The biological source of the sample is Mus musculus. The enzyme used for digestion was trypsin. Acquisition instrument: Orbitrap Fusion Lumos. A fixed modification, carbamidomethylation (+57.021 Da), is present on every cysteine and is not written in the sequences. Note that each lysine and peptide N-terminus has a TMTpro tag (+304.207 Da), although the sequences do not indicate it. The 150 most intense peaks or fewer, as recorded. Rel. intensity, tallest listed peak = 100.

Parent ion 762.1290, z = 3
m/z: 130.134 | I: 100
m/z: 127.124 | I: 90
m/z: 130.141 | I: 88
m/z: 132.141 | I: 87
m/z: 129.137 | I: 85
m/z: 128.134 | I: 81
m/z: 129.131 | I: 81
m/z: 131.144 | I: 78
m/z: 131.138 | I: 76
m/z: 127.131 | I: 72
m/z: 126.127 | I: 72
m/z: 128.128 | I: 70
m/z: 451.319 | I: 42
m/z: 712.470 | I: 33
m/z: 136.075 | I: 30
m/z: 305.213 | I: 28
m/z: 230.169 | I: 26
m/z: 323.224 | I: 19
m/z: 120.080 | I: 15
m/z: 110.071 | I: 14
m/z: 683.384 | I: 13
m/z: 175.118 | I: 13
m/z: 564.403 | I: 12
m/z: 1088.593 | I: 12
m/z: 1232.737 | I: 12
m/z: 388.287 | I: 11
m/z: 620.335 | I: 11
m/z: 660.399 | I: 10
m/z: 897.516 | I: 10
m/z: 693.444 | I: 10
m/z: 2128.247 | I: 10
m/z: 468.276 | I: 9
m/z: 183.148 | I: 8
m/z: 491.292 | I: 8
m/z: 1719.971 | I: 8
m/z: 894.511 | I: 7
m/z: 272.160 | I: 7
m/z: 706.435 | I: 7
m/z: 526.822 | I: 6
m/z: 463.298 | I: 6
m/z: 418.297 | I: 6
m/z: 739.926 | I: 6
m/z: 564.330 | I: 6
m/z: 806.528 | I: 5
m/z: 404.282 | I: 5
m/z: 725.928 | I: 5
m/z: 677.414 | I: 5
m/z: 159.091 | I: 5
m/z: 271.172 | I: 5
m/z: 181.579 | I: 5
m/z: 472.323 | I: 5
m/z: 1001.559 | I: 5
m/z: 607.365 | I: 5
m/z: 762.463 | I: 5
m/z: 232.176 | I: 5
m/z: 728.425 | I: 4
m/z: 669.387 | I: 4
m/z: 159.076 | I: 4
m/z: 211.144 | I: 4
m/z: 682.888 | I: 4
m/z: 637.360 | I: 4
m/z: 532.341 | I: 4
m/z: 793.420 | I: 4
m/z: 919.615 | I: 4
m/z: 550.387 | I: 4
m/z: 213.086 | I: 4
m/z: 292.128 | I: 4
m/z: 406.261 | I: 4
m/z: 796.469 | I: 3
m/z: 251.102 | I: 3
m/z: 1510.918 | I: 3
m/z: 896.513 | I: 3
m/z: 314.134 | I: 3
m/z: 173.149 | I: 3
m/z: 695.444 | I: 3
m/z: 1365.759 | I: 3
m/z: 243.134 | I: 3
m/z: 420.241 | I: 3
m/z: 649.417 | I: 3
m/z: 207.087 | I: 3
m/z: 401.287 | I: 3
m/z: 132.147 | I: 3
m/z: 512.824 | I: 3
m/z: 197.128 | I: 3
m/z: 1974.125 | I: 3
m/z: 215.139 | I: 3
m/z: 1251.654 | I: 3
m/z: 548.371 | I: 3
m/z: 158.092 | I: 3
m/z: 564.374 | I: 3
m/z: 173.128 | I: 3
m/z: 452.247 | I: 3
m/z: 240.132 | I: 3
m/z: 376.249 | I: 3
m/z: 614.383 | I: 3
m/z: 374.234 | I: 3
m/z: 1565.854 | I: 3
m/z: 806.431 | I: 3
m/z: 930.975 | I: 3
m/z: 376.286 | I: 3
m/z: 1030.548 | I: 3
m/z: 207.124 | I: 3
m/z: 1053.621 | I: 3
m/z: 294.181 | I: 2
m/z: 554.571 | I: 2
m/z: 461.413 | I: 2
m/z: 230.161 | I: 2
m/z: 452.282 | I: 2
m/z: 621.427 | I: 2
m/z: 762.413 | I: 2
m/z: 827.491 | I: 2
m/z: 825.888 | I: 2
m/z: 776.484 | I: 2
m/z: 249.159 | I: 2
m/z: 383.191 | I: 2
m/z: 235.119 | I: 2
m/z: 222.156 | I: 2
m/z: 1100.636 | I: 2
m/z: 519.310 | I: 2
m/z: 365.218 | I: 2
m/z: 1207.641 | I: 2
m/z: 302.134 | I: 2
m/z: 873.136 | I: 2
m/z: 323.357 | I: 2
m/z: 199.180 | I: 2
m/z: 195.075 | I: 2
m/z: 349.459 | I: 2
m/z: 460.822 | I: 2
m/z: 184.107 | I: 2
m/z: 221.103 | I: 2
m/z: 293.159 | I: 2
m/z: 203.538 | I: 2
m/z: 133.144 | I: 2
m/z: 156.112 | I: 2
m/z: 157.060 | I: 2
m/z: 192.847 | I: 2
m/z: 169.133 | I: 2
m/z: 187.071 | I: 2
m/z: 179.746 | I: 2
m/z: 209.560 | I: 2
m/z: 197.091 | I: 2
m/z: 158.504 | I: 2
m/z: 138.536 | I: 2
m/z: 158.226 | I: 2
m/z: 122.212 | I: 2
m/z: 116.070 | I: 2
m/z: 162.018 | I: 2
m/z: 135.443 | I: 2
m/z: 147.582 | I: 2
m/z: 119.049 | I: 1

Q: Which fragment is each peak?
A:
451.32,y1
564.40,y2
693.44,y3
806.53,y4
919.62,y5
1232.74,y8
491.29,b1
620.34,b2
526.82,b3++
1365.76,b6
683.38,b6++
739.93,b7++
796.47,b8++
463.30,a1
314.13,int(PSE)
159.09,imm W
305.21,cleaved tag
126.13,reporter ion
127.12,reporter ion
127.13,reporter ion
128.13,reporter ion
128.13,reporter ion
129.13,reporter ion
129.14,reporter ion
130.13,reporter ion
130.14,reporter ion
131.14,reporter ion
131.14,reporter ion
132.14,reporter ion
132.15,reporter ion
133.14,reporter ion

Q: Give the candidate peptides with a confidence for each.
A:
* WEKPSEILEIK (prob. 99%)

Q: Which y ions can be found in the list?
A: y1, y2, y3, y4, y5 and y8.

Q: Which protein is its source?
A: Protein-L-histidine N-pros-methyltransferase (Mettl9, Q9EPL4), residues 255 to 265.

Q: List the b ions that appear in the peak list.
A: b1, b2, b3, b6, b7 and b8.